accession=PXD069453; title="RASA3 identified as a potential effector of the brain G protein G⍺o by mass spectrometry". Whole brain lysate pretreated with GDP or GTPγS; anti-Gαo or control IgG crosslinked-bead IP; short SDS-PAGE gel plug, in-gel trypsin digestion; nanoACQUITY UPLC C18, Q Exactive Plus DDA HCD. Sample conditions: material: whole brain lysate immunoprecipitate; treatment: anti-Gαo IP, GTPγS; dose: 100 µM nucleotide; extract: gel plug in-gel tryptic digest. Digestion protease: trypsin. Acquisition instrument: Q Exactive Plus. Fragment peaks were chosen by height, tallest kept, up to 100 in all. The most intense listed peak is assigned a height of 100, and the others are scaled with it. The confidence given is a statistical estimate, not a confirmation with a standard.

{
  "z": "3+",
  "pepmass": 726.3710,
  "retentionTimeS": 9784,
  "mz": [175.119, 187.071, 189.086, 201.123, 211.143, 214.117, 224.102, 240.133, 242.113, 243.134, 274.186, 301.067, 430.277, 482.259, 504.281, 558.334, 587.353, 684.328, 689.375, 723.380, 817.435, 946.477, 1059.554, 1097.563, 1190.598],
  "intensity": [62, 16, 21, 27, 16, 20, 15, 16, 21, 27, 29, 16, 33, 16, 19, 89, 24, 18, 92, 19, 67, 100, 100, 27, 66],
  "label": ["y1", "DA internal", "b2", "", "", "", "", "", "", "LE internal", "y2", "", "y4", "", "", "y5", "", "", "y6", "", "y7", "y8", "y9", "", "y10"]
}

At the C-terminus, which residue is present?
R = arginine.

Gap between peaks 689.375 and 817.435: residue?
The spacing of 128.060 matches glutamine (Q), whose residue mass is 128.059.

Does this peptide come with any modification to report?
No, none to report.

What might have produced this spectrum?
STITDAGLEVMLEQMQGVVR
Conf.: confident